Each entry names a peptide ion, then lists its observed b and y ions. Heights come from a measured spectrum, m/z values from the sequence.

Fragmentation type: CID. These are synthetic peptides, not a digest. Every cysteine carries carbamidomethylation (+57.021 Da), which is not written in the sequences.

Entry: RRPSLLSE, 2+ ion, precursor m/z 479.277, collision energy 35
148.060	9	y1
235.092	68	y2
249.151	11	b4 2+
305.693	20	b5 2+
313.210	35	b2
348.177	50	y3
362.235	57	b6 2+
401.227	7	y7 2+
405.751	100	b7 2+
410.262	2	b3
461.261	29	y4
497.294	4	b4
548.293	2	y5
610.378	8	b5
645.345	42	y6
723.462	6	b6
801.446	5	y7

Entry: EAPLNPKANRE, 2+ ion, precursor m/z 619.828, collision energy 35
357.698	2	y6 2+
414.720	7	y7 2+
418.204	2	y3
471.262	2	y8 2+
489.242	7	y4
519.788	100	y9 2+
525.267	3	b5
546.301	8	b10 2+
555.307	20	y10 2+
714.389	48	y6
828.432	12	y7
941.516	2	y8
1038.569	4	y9

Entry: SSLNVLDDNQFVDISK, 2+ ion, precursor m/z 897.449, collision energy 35
347.229	10	y3
402.198	5	b4
462.256	46	y4
501.267	19	b5
533.264	3	y9 2+
561.324	18	y5
590.778	1	y10 2+
614.351	11	b6
647.320	3	y11 2+
696.854	2	y12 2+
708.393	25	y6
729.378	8	b7
753.875	8	y13 2+
810.417	11	y14 2+
836.451	8	y7
844.405	21	b8
853.933	9	y15 2+
950.494	13	y8
958.448	3	b9
1065.521	28	y9
1086.506	12	b10
1180.548	78	y10
1233.575	7	b11
1293.632	100	y11
1332.643	35	b12
1392.701	12	y12
1447.670	12	b13
1506.743	3	y13
1560.754	35	b14
1619.828	1	y14
1647.786	4	b15

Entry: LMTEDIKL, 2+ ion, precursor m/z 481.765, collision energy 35
245.132	23	b2
260.197	8	y2
346.180	5	b3
359.703	3	y6 2+
373.281	17	y3
416.218	10	b7 2+
425.223	7	y7 2+
475.222	2	b4
488.308	3	y4
590.249	10	b5
617.350	7	y5
703.333	9	b6
718.398	100	y6
831.428	10	b7
849.439	5	y7

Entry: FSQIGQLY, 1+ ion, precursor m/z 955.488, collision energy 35
363.166	4	b3
423.224	2	y3
476.250	9	b4
480.245	2	y4
533.272	3	b5
593.329	14	y5
661.330	27	b6
721.388	11	y6
774.414	100	b7
808.420	1	y7

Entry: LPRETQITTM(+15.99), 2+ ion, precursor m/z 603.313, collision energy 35
267.101	36	y2
363.201	2	b6 2+
367.245	3	b3
368.149	37	y3
419.743	1	b7 2+
470.267	3	b8 2+
481.233	14	y4
496.288	4	b4
498.245	3	y8 2+
520.790	8	b9 2+
546.771	11	y9 2+
597.336	2	b5
710.339	2	y6
725.394	26	b6
838.478	100	b7
839.382	32	y7
939.526	53	b8
995.483	1	y8
1040.573	34	b9

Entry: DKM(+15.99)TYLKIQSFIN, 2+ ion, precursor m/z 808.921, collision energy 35
244.129	2	b2
391.165	3	b3
393.213	3	y3
448.731	3	b7 2+
480.245	7	y4
481.787	3	y8 2+
492.212	8	b4
505.273	3	b8 2+
563.319	8	y9 2+
569.302	5	b9 2+
608.304	12	y5
612.818	7	b10 2+
655.276	27	b5
686.352	57	b11 2+
687.360	23	y11 2+
721.388	17	y6
742.895	95	b12 2+
751.408	68	y12 2+
768.360	100	b6
849.483	22	y7
896.455	18	b7
962.567	23	y8
1009.539	28	b8
1125.630	8	y9
1137.597	37	b9
1224.629	10	b10
1226.678	10	y10
1371.698	5	b11
1373.713	13	y11